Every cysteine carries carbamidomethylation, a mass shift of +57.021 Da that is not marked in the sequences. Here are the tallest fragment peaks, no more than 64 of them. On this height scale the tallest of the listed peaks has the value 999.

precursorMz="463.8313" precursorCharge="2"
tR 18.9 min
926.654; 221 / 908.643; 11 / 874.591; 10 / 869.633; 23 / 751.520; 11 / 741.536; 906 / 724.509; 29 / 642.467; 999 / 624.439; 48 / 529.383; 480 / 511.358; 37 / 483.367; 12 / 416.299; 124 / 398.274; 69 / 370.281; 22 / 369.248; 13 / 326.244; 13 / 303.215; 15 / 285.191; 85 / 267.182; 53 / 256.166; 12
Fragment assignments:
303.215 y2 +KR
416.299 y3 +I
529.383 y4 +I
642.467 y5 +I
741.536 y6 +V
869.633 y7 +K
285.191 b3 +GKV
398.274 b4 +I
511.358 b5 +I
624.439 b6 +I
724.509 y6-NH3
267.182 b3-H2O
370.281 a4
483.367 a5
926.654 prec
326.244 int(VII)
Assignment: GKVIIIKR
Estimated confidence: firm, 99%
Calculated mass: 925.6437 Da; Matched intensity: 98%; Cleavages seen: 6 of 7; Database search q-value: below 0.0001

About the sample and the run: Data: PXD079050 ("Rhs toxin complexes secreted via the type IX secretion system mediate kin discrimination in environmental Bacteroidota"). The sample derives from Chryseobacterium nematophagum. Sample conditions: material: culture supernatant (secreted proteins); genotype: wild type; time: overnight culture; extract: TCA precipitation. The proteins were cleaved with trypsin. The mass spectrometer used for acquisition was timsTOF HT.